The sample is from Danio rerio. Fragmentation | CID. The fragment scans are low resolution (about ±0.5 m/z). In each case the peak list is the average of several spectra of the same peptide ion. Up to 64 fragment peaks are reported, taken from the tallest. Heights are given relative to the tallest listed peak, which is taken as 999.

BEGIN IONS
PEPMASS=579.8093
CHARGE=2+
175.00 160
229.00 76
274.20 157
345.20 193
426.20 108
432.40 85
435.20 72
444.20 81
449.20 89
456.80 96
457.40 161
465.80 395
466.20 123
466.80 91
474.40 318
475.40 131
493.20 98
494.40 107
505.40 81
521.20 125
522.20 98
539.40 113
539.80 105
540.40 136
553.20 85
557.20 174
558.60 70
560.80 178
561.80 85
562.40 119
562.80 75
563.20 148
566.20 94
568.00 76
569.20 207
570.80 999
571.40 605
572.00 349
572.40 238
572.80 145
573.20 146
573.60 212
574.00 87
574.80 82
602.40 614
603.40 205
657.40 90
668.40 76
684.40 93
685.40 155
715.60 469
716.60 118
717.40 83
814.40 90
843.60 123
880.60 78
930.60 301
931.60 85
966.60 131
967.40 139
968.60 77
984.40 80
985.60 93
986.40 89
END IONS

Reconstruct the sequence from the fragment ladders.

The precursor at m/z 579.8093 with charge 2+ has a neutral mass of 1157.604 Da.

The y series goes from the C-terminus, and its starting value is water plus a proton (19.018):
y1 175.00: +155.98 = R
y2 274.20: +99.20 = V
y3 345.20: +71.00 = A
y4 474.40: +129.20 = E
y5 602.40: +128.00 = K/Q
y6 715.60: +113.20 = L/I
y7 843.60: +128.00 = K/Q
y8 930.60: +87.00 = S
From the last y ion to the intact peptide (MH+): 228.01 = perhaps D + L/I, or E + V, or M + P, or N + N (order unknown)

The b ladder begins at 1.007 (a proton) and is read from the N-terminus:
b2 229.00: +227.99 = perhaps D + L/I, or E + V, or M + P, or N + N (order unknown)
b4 444.20: +215.20 = perhaps K/Q + S, or N + T (order unknown)
b5 557.20: +113.00 = L/I
b6 685.40: +128.20 = K/Q
b7 814.40: +129.00 = E
b9 984.40: +170.00 = perhaps A + V, or G + L/I (order unknown)
Delta mass, final b ion to full peptide (MH+ minus water): 156.20 = R

That gives [227.99 Da]S(K/Q)L(K/Q)EAVR; these steps do not settle the rest. Mass does not tell L from I, so L stands for either.

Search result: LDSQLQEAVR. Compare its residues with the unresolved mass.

Gap 227.99 -> LD (228.111)
Calculated mass 1157.604 Da; observed 1157.604 Da.

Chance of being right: 0.99
Annotation:
175.00 y1
229.00 b2
274.20 y2
345.20 y3
426.20 b4-H2O
444.20 b4
465.80 y8^2+
474.40 y4
475.40 y4 13C
539.40 b5-H2O
540.40 b5-NH3
557.20 b5
570.80 prec-H2O^2+
602.40 y5
603.40 y5 13C
668.40 b6-NH3
685.40 b6
715.60 y6
716.60 y6 13C
814.40 b7
843.60 y7
930.60 y8
931.60 y8 13C
966.60 b9-H2O
984.40 b9